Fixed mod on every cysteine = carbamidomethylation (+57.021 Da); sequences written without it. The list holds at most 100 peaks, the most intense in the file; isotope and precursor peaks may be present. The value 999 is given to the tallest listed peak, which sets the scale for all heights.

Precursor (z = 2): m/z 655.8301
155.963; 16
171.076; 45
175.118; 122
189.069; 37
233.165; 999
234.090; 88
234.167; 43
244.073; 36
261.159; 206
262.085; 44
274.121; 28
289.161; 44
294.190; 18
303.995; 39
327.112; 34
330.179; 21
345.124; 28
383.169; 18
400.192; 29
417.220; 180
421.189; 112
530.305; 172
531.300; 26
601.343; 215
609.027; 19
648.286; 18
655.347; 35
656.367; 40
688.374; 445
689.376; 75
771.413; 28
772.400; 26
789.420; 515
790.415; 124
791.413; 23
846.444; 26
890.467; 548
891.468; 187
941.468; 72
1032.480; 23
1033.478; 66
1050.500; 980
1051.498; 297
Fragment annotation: [(175.12, "y1+"), (233.17, "a2+"), (234.09, "int(CT-CO)"), (234.17, "a2+ isotope"), (244.07, "int(CT-H2O)"), (261.16, "b2+"), (262.09, "int(CT)"), (274.12, "int(IC)"), (289.16, "y2+"), (400.19, "y3-NH3+"), (417.22, "y3+"), (421.19, "b3+"), (530.31, "y4+"), (601.34, "y5+"), (688.37, "y6+"), (689.38, "y6+ isotope"), (771.41, "y7-H2O+"), (772.40, "y7-NH3+"), (789.42, "y7+"), (890.47, "y8+"), (891.47, "y8+ isotope"), (1032.48, "y9-H2O+"), (1033.48, "y9-NH3+"), (1050.50, "y9+"), (1051.50, "y9+ isotope")]
Match: FICTTSAIQNR (confidence 99%)
Modifications: only the fixed ones
Bonds covered: 9 of 10
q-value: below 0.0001
Stretches of unproven order: F1-I2

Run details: The sample was obtained from Homo sapiens. Tryptic digests of meningeal cells; about 3 µg peptides on an Ultimate 3000 RSLCnano with in-house C18 column and 140 min gradient, coupled to a Q Exactive HF; data-dependent top-16 acquisition, positive mode, HCD. Sample details: material: primary meningeal cells; extract: tryptic digest, total proteome. Peptides were produced with trypsin as the protease. For these measurements the instrument was Q Exactive HF.